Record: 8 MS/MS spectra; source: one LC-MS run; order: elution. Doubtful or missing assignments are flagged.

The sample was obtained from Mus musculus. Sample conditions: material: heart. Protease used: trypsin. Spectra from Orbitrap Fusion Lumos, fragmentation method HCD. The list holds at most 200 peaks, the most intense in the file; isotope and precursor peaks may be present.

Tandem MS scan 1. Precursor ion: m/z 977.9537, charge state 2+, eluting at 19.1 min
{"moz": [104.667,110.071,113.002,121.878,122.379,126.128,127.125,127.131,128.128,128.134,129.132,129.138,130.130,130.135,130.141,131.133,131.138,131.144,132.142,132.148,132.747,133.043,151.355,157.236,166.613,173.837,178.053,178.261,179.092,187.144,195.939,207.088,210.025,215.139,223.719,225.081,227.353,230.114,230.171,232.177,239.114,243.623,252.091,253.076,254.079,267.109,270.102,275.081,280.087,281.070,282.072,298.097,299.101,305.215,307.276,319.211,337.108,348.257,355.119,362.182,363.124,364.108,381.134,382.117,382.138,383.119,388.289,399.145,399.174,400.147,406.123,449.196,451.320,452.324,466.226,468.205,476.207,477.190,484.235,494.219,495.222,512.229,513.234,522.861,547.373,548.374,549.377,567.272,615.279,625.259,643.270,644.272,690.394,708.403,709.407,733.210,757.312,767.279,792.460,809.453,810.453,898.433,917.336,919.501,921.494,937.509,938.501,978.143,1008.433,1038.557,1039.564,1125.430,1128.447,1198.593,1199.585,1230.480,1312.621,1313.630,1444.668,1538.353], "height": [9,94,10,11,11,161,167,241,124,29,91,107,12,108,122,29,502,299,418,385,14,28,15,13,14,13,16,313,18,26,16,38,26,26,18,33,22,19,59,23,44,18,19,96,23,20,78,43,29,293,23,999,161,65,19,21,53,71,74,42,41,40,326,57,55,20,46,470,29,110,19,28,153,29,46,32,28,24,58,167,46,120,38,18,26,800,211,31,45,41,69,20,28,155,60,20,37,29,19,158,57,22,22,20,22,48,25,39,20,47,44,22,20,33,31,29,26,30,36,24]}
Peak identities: 110.071 -> Imm-H, 126.128 -> tag reporter, 127.125 -> tag reporter, 127.131 -> tag reporter, 128.128 -> tag reporter, 128.134 -> tag reporter, 129.132 -> tag reporter, 129.138 -> tag reporter, 130.130 -> tag reporter, 130.135 -> tag reporter, 130.141 -> tag reporter, 131.133 -> tag reporter, 131.138 -> tag reporter, 131.144 -> tag reporter, 132.142 -> tag reporter, 132.148 -> tag reporter, 133.043 -> Imm-C(cam), 187.144 -> internal TI-CO, 215.139 -> internal TI, 230.114 -> internal TQ, 239.114 -> internal HT, 270.102 -> a(2), 275.081 -> internal NC[Carbamidomethyl], 280.087 -> b(2)-H2O, 298.097 -> b(2), 299.101 -> b(2) M+1, 305.215 -> whole tag, 381.134 -> b(3)-H2O, 382.138 -> b(3)-H2O M+1, 399.145 -> b(3), 400.147 -> b(3) M+1, 406.123 -> internal MNC[Carbamidomethyl], 451.320 -> y(1), 452.324 -> y(1) M+1, 484.235 -> a(4), 494.219 -> b(4)-H2O, 495.222 -> b(4)-H2O M+1, 512.229 -> b(4), 513.234 -> b(4) M+1, 548.374 -> y(2), 549.377 -> y(2) M+1, 625.259 -> b(5)-H2O, 643.270 -> b(5), 644.272 -> b(5) M+1, 690.394 -> y(3)-H2O, 708.403 -> y(3), 709.407 -> y(3) M+1, 757.312 -> b(6), 809.453 -> y(4), 810.453 -> y(4) M+1, 917.336 -> b(7), 919.501 -> y(5)-H2O, 937.509 -> y(5), 1038.557 -> y(6), 1039.564 -> y(6) M+1, 1128.447 -> b(9)-H2O, 1198.593 -> y(7), 1230.480 -> b(10)-NH3, 1312.621 -> y(8), 1313.630 -> y(8) M+1
Candidate: C[Carbamidomethyl]HTIMNC[Carbamidomethyl]TQTC[Carbamidomethyl]PK[TMTpro]
Estimated probability: 0.99
Matched intensity: 78%
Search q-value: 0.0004

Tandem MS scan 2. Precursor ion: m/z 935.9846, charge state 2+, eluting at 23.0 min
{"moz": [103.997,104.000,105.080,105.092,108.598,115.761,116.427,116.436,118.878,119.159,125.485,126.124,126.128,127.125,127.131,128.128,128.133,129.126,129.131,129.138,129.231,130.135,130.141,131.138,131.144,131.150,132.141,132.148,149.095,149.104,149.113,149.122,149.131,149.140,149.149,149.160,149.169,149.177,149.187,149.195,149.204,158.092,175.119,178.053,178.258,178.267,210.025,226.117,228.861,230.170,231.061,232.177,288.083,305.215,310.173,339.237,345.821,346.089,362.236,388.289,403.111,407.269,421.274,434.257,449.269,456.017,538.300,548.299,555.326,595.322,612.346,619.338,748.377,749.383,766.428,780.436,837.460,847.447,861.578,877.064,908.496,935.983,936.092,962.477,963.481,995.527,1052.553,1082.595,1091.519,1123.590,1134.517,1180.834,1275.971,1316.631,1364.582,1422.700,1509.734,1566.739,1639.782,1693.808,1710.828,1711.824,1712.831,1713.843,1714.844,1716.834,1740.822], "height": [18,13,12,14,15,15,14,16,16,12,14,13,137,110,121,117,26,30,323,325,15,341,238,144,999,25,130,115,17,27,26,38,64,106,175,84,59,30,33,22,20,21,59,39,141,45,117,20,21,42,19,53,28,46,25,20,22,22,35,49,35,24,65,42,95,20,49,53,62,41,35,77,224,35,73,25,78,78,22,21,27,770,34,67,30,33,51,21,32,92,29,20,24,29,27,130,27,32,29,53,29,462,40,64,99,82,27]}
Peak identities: 126.124 -> tag reporter, 126.128 -> tag reporter, 127.125 -> tag reporter, 127.131 -> tag reporter, 128.128 -> tag reporter, 128.133 -> tag reporter, 129.126 -> tag reporter, 129.131 -> tag reporter, 129.138 -> tag reporter, 130.135 -> tag reporter, 130.141 -> tag reporter, 131.138 -> tag reporter, 131.144 -> tag reporter, 131.150 -> tag reporter, 132.141 -> tag reporter, 132.148 -> tag reporter, 158.092 -> y(1)-NH3, 175.119 -> y(1), 226.117 -> internal AGP, 305.215 -> whole tag, 362.236 -> b(1), 421.274 -> a(2), 449.269 -> b(2), 538.300 -> y(5)-NH3, 555.326 -> y(5), 595.322 -> y(6)-NH3, 612.346 -> y(6), 619.338 -> b(4), 748.377 -> b(5), 749.383 -> b(5) M+1, 780.436 -> y(8), 837.460 -> y(9), 908.496 -> y(10), 935.983 -> parent^2, 995.527 -> y(11), 1052.553 -> y(12), 1091.519 -> b(10), 1123.590 -> y(13), 1316.631 -> b(13), 1422.700 -> y(16), 1509.734 -> y(17)
Candidate: [TMTpro]-GSP[Oxidation]GEAGSAGPAGPP[Oxidation]GLR
Estimated probability: 0.70

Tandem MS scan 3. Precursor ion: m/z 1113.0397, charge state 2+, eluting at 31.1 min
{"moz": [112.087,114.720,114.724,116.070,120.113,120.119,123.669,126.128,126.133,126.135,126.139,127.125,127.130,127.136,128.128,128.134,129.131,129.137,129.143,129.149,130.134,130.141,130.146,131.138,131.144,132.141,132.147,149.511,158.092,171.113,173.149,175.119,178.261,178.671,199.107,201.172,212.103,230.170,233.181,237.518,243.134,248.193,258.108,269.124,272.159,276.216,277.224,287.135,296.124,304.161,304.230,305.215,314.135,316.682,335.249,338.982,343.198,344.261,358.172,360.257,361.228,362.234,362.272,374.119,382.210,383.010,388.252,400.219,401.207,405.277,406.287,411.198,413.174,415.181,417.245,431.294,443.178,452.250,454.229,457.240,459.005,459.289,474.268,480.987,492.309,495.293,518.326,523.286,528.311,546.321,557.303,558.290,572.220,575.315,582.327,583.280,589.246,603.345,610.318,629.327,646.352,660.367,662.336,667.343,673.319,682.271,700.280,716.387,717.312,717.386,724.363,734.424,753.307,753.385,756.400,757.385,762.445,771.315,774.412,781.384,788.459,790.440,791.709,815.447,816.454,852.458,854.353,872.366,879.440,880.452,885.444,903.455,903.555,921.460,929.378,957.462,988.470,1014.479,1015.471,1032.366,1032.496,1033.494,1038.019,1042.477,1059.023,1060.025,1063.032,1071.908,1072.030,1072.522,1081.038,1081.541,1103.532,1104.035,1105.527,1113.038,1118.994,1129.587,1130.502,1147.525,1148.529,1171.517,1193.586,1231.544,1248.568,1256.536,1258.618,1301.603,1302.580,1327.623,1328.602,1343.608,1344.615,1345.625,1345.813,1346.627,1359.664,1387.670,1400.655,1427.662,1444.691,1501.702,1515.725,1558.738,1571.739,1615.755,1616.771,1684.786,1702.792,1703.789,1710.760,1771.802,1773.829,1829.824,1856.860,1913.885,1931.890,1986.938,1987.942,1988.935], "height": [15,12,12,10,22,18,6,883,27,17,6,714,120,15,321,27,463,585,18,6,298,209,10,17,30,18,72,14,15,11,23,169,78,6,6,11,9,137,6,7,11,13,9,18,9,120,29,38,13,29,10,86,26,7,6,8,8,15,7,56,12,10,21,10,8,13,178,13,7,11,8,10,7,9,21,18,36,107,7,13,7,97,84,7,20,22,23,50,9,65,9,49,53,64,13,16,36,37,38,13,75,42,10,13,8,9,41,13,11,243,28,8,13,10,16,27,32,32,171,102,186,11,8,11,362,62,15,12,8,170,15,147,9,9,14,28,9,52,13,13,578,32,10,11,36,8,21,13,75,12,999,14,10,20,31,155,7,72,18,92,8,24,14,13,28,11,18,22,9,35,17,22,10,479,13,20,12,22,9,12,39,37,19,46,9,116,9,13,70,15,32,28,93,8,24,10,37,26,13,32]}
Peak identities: 112.087 -> Imm-R-NH3, 126.128 -> tag reporter, 126.133 -> tag reporter, 126.135 -> tag reporter, 127.125 -> tag reporter, 127.130 -> tag reporter, 127.136 -> tag reporter, 128.128 -> tag reporter, 128.134 -> tag reporter, 129.131 -> tag reporter, 129.137 -> tag reporter, 129.143 -> tag reporter, 130.134 -> tag reporter, 130.141 -> tag reporter, 130.146 -> tag reporter, 131.138 -> tag reporter, 131.144 -> tag reporter, 132.141 -> tag reporter, 132.147 -> tag reporter, 158.092 -> y(1)-NH3, 171.113 -> internal GL, 175.119 -> y(1), 199.107 -> internal PT, 243.134 -> internal LE, 258.108 -> internal EQ, 272.159 -> internal TGL, 287.135 -> y(2)-NH3, 296.124 -> internal PTD-H2O, 304.161 -> y(2), 305.215 -> whole tag, 314.135 -> internal PTD, 343.198 -> internal ATGL, 358.172 -> internal QATG, 374.119 -> internal DEE, 400.219 -> y(3)-NH3, 417.245 -> y(3), 443.178 -> internal PTDE, 452.250 -> b(1), 457.240 -> y(4)-NH3, 459.289 -> b(2)-CH4SO, 474.268 -> y(4), 495.293 -> a(2), 523.286 -> b(2), 546.321 -> b(3)-CH4SO, 557.303 -> y(5)-H2O, 558.290 -> y(5)-NH3, 572.220 -> internal PTDEE, 575.315 -> y(5), 582.327 -> a(3), 603.345 -> b(4)-CH4SO, 610.318 -> b(3), 629.327 -> y(6)-NH3, 646.352 -> y(6), 660.367 -> b(5)-CH4SO, 667.343 -> b(4), 673.319 -> y(12)^2, 700.280 -> internal PTDEEQ, 717.386 -> b(6)-CH4SO, 724.363 -> b(5), 753.385 -> a(6), 756.400 -> y(7)-H2O, 757.385 -> y(7)-NH3, 774.412 -> y(7), 781.384 -> b(6), 816.454 -> b(7)-CH4SO, 852.458 -> a(7), 880.452 -> b(7), 885.444 -> y(8)-H2O, 903.455 -> y(8), 1014.479 -> y(9)-H2O, 1032.496 -> y(9), 1033.494 -> y(9) M+1, 1081.038 -> parent-CH4SO^2, 1081.541 -> parent-CH4SO^2 M+1, 1104.035 -> parent-H2O^2, 1113.038 -> parent^2, 1129.587 -> b(10)-CH4SO, 1130.502 -> y(10)-NH3, 1147.525 -> y(10), 1148.529 -> y(10) M+1, 1193.586 -> b(10), 1231.544 -> y(11)-NH3, 1248.568 -> y(11), 1258.618 -> b(11)-CH4SO, 1327.623 -> y(12)-H2O, 1328.602 -> y(12)-NH3, 1345.625 -> y(12), 1346.627 -> y(12) M+1, 1387.670 -> b(12)-CH4SO, 1427.662 -> y(13)-NH3, 1444.691 -> y(13), 1501.702 -> y(14), 1515.725 -> b(13)-CH4SO, 1558.738 -> y(15), 1615.755 -> y(16), 1616.771 -> y(16) M+1, 1684.786 -> y(17)-H2O, 1702.792 -> y(17), 1703.789 -> y(17) M+1, 1773.829 -> y(18)
Candidate: [TMTpro]-M[Oxidation]ASGGGVPTDEEQATGLER
Estimated probability: 0.99
Matched intensity: 82%
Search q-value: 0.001

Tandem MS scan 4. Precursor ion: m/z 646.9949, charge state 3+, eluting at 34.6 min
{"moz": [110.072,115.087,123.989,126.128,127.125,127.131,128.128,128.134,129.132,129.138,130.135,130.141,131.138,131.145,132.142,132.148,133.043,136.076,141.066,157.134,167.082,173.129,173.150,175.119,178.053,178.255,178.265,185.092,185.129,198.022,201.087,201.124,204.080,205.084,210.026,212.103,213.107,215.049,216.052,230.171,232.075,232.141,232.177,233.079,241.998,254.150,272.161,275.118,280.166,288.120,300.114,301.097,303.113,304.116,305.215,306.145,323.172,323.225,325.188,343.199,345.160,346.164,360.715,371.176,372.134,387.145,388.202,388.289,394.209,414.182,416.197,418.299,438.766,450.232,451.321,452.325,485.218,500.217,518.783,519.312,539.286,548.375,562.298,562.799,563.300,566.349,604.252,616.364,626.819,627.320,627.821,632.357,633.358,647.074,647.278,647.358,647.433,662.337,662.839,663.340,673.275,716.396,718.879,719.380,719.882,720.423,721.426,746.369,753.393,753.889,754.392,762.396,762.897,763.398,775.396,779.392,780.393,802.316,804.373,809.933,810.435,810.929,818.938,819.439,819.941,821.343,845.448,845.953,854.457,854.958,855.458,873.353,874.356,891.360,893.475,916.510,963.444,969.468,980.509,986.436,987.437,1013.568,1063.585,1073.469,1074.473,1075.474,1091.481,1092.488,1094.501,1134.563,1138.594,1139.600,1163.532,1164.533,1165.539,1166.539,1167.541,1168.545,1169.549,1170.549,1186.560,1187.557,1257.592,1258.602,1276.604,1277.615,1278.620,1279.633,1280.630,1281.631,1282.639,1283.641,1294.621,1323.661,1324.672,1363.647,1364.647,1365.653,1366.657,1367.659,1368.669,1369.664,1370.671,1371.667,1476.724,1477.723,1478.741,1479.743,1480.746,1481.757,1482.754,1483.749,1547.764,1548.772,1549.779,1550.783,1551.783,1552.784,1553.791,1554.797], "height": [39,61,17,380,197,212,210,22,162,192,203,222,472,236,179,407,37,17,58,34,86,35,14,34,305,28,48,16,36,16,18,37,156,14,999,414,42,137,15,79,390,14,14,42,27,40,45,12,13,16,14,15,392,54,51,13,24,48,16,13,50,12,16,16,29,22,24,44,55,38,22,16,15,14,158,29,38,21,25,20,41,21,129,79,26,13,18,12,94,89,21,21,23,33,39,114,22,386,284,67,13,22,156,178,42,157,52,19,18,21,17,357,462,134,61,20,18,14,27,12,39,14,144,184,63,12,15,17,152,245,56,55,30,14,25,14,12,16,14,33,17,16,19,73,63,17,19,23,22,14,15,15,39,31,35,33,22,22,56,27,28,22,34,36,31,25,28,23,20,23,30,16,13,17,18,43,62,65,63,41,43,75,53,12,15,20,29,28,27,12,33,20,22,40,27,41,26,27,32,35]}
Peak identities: 126.128 -> tag reporter, 127.125 -> tag reporter, 127.131 -> tag reporter, 128.128 -> tag reporter, 128.134 -> tag reporter, 129.132 -> tag reporter, 129.138 -> tag reporter, 130.135 -> tag reporter, 130.141 -> tag reporter, 131.138 -> tag reporter, 131.145 -> tag reporter, 132.142 -> tag reporter, 132.148 -> tag reporter, 133.043 -> Imm-C(cam), 204.080 -> a(2), 205.084 -> a(2) M+1, 232.075 -> b(2), 233.079 -> b(2) M+1, 254.150 -> internal ALS-H2O, 272.161 -> internal ALS, 275.118 -> a(3), 288.120 -> internal AES, 303.113 -> b(3), 304.116 -> b(3) M+1, 305.215 -> whole tag, 345.160 -> internal C[Carbamidomethyl]AL, 346.164 -> internal C[Carbamidomethyl]AL M+1, 360.715 -> y(4)^2, 388.202 -> a(4), 416.197 -> b(4), 438.766 -> y(5)^2, 451.321 -> y(1), 452.325 -> y(1) M+1, 485.218 -> b(5)-H2O, 518.783 -> y(6)^2, 562.298 -> y(7)^2, 562.799 -> y(7)^2 M+1, 563.300 -> y(7)^2 M+2, 566.349 -> y(2), 626.819 -> y(8)^2, 627.320 -> y(8)^2 M+1, 627.821 -> y(8)^2 M+2, 662.337 -> y(9)^2, 662.839 -> y(9)^2 M+1, 663.340 -> y(9)^2 M+2, 718.879 -> y(10)^2, 719.380 -> y(10)^2 M+1, 719.882 -> y(10)^2 M+2, 720.423 -> y(4), 721.426 -> y(4) M+1, 753.393 -> y(11)-H2O^2, 753.889 -> y(11)-NH3^2, 754.392 -> y(11)-NH3^2 M+1, 762.396 -> y(11)^2, 762.897 -> y(11)^2 M+1, 763.398 -> y(11)^2 M+2, 809.933 -> y(12)-H2O^2, 818.938 -> y(12)^2, 819.439 -> y(12)^2 M+1, 819.941 -> y(12)^2 M+2, 845.448 -> y(13)-H2O^2, 845.953 -> y(13)-H2O^2 M+1, 854.457 -> y(13)^2, 854.958 -> y(13)^2 M+1, 855.458 -> y(13)^2 M+2, 1323.661 -> y(9), 1324.672 -> y(9) M+1
Candidate: AC[Carbamidomethyl]ALSIAESC[Carbamidomethyl]RPGDK[TMTpro]
Estimated probability: 0.99
Matched intensity: 60%
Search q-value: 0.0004

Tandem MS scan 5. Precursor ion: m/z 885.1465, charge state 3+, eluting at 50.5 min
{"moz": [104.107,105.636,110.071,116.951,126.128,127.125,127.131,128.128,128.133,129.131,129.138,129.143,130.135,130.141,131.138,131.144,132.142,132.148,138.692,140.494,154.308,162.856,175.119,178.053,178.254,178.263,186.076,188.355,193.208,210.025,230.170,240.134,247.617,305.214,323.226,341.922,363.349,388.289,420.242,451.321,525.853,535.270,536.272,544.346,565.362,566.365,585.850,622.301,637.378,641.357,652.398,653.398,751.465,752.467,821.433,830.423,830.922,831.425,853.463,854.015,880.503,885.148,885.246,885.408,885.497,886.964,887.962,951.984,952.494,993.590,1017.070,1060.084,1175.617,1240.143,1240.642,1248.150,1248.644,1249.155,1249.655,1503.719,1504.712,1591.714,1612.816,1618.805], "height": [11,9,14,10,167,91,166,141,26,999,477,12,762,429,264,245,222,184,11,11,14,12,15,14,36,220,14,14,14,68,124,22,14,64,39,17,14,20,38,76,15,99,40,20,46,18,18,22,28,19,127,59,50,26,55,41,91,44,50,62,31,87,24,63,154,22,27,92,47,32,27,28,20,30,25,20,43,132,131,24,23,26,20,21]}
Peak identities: 126.128 -> tag reporter, 127.125 -> tag reporter, 127.131 -> tag reporter, 128.128 -> tag reporter, 128.133 -> tag reporter, 129.131 -> tag reporter, 129.138 -> tag reporter, 129.143 -> tag reporter, 130.135 -> tag reporter, 130.141 -> tag reporter, 131.138 -> tag reporter, 131.144 -> tag reporter, 132.142 -> tag reporter, 132.148 -> tag reporter, 305.214 -> whole tag, 420.242 -> b(1), 451.321 -> y(1), 535.270 -> b(2), 536.272 -> b(2) M+1, 565.362 -> y(2), 566.365 -> y(2) M+1, 622.301 -> b(3), 652.398 -> y(3), 653.398 -> y(3) M+1, 751.465 -> y(4), 752.467 -> y(4) M+1, 830.423 -> b(9)^2, 830.922 -> b(9)^2 M+1, 831.425 -> b(9)^2 M+2, 880.503 -> y(5), 886.964 -> b(10)^2, 993.590 -> y(6)
Candidate: [TMTpro]-DDSPK[TMTpro]EYTDLEVSNK[TMTpro] with an M+1 precursor
Estimated probability: 0.99
Matched intensity: 71%
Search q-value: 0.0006

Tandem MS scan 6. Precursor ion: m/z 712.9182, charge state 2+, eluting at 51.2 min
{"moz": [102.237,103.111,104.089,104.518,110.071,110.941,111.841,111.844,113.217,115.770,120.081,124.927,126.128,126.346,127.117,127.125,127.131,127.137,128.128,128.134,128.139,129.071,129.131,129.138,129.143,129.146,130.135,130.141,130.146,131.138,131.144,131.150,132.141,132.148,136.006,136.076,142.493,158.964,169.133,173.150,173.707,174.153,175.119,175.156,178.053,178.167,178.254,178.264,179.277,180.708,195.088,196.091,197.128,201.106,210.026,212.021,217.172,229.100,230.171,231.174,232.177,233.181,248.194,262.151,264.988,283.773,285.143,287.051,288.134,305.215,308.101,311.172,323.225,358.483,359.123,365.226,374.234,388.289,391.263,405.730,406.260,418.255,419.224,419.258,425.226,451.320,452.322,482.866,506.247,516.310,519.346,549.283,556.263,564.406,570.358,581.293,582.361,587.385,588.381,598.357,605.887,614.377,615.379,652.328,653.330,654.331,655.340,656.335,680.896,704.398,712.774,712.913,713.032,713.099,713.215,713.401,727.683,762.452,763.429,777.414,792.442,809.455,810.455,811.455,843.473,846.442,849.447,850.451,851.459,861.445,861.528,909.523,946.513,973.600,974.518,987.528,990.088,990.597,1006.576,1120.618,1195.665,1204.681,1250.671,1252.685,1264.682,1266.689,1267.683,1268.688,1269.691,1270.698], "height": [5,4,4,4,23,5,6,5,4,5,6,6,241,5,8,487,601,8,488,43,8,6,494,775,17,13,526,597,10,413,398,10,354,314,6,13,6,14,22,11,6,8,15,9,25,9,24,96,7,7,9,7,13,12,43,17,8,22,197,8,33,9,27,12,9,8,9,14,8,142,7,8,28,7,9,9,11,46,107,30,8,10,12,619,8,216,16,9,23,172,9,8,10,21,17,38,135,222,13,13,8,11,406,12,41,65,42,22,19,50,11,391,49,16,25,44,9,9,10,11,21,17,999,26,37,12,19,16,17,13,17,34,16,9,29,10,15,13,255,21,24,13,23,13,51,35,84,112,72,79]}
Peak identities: 126.128 -> tag reporter, 127.125 -> tag reporter, 127.131 -> tag reporter, 127.137 -> tag reporter, 128.128 -> tag reporter, 128.134 -> tag reporter, 128.139 -> tag reporter, 129.131 -> tag reporter, 129.138 -> tag reporter, 129.143 -> tag reporter, 130.135 -> tag reporter, 130.141 -> tag reporter, 130.146 -> tag reporter, 131.138 -> tag reporter, 131.144 -> tag reporter, 131.150 -> tag reporter, 132.141 -> tag reporter, 132.148 -> tag reporter, 169.133 -> internal PV-CO, 197.128 -> internal PV, 201.106 -> internal PM-CO, 229.100 -> internal PM, 305.215 -> whole tag, 391.263 -> a(1), 405.730 -> y(4)^2, 419.258 -> b(1), 451.320 -> y(1), 452.322 -> y(1) M+1, 516.310 -> b(2), 556.263 -> internal PVPMM, 582.361 -> y(2), 587.385 -> a(3), 598.357 -> b(3)-NH3, 615.379 -> b(3), 704.398 -> parent-NH3^2, 712.913 -> parent^2, 792.442 -> y(4)-H2O, 810.455 -> y(4), 811.455 -> y(4) M+1, 843.473 -> b(5), 909.523 -> y(5), 946.513 -> a(6), 974.518 -> b(6), 1006.576 -> y(6)
Candidate: [TMTpro]-NPVPMMK[TMTpro]
Estimated probability: 0.95
Matched intensity: 82%
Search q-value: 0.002

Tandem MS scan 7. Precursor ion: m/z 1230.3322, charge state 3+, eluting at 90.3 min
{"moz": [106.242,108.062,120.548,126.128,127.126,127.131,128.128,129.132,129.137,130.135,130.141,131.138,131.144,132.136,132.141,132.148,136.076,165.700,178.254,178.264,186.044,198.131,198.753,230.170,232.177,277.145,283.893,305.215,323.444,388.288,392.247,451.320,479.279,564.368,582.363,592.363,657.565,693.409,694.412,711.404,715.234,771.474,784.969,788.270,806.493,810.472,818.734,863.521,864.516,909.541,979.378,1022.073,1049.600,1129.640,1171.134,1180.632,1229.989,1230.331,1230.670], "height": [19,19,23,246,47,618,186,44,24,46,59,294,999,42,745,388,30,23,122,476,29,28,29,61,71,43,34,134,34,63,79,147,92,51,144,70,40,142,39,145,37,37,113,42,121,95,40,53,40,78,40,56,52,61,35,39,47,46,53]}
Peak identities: 126.128 -> tag reporter, 127.126 -> tag reporter, 127.131 -> tag reporter, 128.128 -> tag reporter, 129.132 -> tag reporter, 129.137 -> tag reporter, 130.135 -> tag reporter, 130.141 -> tag reporter, 131.138 -> tag reporter, 131.144 -> tag reporter, 132.136 -> tag reporter, 132.141 -> tag reporter, 132.148 -> tag reporter, 136.076 -> Imm-Y, 305.215 -> whole tag, 392.247 -> b(1), 451.320 -> y(1), 479.279 -> b(2), 564.368 -> a(3), 582.363 -> y(2), 592.363 -> b(3), 693.409 -> b(4), 694.412 -> b(4) M+1, 711.404 -> y(3), 784.969 -> b(9)^2, 806.493 -> b(5), 810.472 -> y(4), 863.521 -> b(6), 909.541 -> y(5), 1022.073 -> b(13)^2, 1049.600 -> b(7)
Candidate: [TMTpro]-SSITLGWSK[TMTpro]PVYDGGSDVTGYVVEMK[TMTpro] with an M+1 precursor
Estimated probability: 0.99
Matched intensity: 77%
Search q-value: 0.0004

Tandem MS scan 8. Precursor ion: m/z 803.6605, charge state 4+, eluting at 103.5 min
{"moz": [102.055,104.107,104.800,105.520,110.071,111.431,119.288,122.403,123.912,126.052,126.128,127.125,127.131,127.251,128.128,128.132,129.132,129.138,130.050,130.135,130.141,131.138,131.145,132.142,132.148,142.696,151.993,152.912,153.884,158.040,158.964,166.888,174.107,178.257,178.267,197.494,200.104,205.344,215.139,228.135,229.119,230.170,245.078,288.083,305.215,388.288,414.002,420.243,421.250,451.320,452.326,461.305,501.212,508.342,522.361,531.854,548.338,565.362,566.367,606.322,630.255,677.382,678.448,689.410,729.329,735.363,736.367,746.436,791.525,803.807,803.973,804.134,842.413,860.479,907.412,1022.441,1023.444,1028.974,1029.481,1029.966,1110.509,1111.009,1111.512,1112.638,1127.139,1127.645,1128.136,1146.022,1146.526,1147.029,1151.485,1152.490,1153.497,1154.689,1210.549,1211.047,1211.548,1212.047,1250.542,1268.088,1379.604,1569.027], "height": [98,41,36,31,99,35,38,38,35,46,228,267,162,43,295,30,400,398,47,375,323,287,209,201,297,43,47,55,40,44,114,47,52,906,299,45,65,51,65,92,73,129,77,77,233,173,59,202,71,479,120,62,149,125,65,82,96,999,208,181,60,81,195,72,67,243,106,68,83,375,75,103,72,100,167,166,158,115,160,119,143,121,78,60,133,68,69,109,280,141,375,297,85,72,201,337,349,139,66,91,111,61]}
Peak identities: 102.055 -> Imm-E, 110.071 -> Imm-H, 126.128 -> tag reporter, 127.125 -> tag reporter, 127.131 -> tag reporter, 128.128 -> tag reporter, 128.132 -> tag reporter, 129.132 -> tag reporter, 129.138 -> tag reporter, 130.135 -> tag reporter, 130.141 -> tag reporter, 131.138 -> tag reporter, 131.145 -> tag reporter, 132.142 -> tag reporter, 132.148 -> tag reporter, 200.104 -> internal AQ, 228.135 -> internal QV, 229.119 -> internal EV, 245.078 -> internal DE, 288.083 -> internal GDD, 305.215 -> whole tag, 420.243 -> b(1), 421.250 -> b(1) M+1, 451.320 -> y(1), 452.326 -> y(1) M+1, 501.212 -> internal EHYA, 548.338 -> y(2)-NH3, 565.362 -> y(2), 566.367 -> y(2) M+1, 606.322 -> b(2), 678.448 -> y(3), 735.363 -> b(3), 736.367 -> b(3) M+1, 791.525 -> y(4), 907.412 -> b(5), 1022.441 -> b(6), 1023.444 -> b(6) M+1, 1028.974 -> b(15)^2, 1029.481 -> b(15)^2 M+1, 1110.509 -> b(16)^2, 1111.009 -> b(16)^2 M+1, 1111.512 -> b(16)^2 M+2, 1146.022 -> b(17)^2, 1146.526 -> b(17)^2 M+1, 1147.029 -> b(17)^2 M+2, 1151.485 -> b(7), 1152.490 -> b(7) M+1, 1153.497 -> b(7) M+2, 1210.549 -> b(18)^2, 1211.047 -> b(18)^2 M+1, 1211.548 -> b(18)^2 M+2, 1212.047 -> b(18)^2 M+3, 1250.542 -> b(8), 1379.604 -> b(9)
Candidate: [TMTpro]-DWEGDDEVELAQVEHYAELLNK[TMTpro] with an M+1 precursor
Estimated probability: 0.99
Matched intensity: 70%
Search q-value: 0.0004